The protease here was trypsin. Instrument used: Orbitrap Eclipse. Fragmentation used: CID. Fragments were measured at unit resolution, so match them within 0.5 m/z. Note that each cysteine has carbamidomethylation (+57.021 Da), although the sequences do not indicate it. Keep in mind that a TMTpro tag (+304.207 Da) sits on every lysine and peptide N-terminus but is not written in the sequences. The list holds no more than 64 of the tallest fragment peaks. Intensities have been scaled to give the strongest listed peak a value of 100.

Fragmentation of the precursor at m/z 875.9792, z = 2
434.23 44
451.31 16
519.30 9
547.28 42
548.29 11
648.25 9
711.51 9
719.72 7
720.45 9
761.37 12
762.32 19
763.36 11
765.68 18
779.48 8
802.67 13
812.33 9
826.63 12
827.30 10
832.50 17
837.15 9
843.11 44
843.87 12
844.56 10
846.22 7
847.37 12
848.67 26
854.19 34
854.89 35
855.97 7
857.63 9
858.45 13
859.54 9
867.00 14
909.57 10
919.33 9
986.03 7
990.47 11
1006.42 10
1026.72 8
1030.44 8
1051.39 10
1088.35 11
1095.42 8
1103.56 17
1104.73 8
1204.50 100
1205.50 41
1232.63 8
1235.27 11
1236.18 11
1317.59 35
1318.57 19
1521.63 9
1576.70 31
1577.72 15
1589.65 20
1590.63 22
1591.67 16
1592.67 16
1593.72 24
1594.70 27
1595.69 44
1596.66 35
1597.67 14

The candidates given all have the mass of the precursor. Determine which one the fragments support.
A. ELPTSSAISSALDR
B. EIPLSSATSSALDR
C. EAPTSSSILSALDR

Option A, ELPTSSAISSALDR. b and y ions matched to peaks: 12 for A, 8 for B and 3 for C.

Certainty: confident
Annotation: [(648.25, "y6"), (761.37, "y7 +I"), (1006.42, "y10 +SSA"), (1204.50, "y12 +PT"), (1317.59, "y13 +L"), (434.23, "b1 +E"), (547.28, "b2 +L"), (990.47, "b7"), (1103.56, "b8 +I"), (1576.70, "b13"), (519.30, "a2"), (832.50, "b5 or y8"), (919.33, "y9 or b6"), (867.00, "p-H2O(2+)"), (548.29, "b2+i"), (1104.73, "b8+i"), (1205.50, "y12+i"), (1318.57, "y13+i"), (1577.72, "b13+i")]